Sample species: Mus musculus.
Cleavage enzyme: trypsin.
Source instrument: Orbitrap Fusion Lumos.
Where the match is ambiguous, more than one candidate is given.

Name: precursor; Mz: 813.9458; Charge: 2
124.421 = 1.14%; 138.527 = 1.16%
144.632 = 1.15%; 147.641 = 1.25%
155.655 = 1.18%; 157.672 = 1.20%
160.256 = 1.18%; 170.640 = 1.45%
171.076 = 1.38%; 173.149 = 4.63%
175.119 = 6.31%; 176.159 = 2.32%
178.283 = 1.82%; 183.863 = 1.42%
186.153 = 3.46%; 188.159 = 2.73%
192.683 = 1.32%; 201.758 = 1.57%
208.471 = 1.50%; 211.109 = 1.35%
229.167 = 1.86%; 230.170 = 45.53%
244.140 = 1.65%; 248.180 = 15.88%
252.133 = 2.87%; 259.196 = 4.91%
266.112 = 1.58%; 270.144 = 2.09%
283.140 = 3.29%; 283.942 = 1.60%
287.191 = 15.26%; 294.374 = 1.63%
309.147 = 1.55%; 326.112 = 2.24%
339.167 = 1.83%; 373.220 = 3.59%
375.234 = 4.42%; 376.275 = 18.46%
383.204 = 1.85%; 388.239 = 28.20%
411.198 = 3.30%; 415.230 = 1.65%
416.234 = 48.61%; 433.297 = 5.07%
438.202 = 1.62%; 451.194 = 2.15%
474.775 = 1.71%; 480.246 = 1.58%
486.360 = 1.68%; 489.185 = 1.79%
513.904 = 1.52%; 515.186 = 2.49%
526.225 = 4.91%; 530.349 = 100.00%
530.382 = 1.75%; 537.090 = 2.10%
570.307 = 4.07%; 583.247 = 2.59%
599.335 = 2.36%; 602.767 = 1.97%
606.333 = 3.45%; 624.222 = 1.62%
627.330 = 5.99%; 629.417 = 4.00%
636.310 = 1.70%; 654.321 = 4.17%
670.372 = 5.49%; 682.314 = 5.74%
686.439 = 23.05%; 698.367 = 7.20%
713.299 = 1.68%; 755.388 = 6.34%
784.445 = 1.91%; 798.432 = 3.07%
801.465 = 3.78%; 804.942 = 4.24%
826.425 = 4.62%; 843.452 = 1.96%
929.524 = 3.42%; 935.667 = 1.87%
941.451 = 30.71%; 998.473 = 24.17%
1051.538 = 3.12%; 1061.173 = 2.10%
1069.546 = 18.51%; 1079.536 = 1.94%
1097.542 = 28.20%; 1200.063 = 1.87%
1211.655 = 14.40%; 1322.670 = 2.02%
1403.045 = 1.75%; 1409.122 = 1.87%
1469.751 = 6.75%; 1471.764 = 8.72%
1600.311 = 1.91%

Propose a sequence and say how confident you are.
[TMT6plex]-GEPGGAGADGVPGK[TMT6plex]
Certainty: confident

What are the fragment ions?
530.35 is y3+; 416.23 is b2+; 230.17 is cleaved tag; 941.45 is b9+; 388.24 is a2+; 1097.54 is b11+; 998.47 is b10+; 686.44 is y5+; 1069.55 is a11+; 376.28 is y1+; 287.19 is b1+; 1211.66 is y12+; 698.37 is b6+; 755.39 is b7+; 627.33 is b5+; 670.37 is a6+; 433.30 is y2+; 259.20 is a1+; 826.43 is b8+; 804.94 is prec-H2O++; 570.31 is b4+; 629.42 is y4+; 801.47 is y6+; 606.33 is y12++; 929.52 is y8+; 411.20 is int. PGGAGA; 283.14 is int. PGGA; 798.43 is a8+; 599.34 is a5+; 1079.54 is b11-H2O+; 784.45 is y6-NH3+

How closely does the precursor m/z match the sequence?
theoretical_mz=813.9462; error=-0.5 ppm.

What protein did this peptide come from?
Collagen alpha-1(III) chain (Col3a1, P08121), residues 743 to 756.

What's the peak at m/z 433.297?
That peak, m/z 433.297, is y2+: the last 2 residues (GK), charge 1+.

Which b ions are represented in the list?
b1, b2, b4, b5, b6, b7, b8, b9, b10 and b11.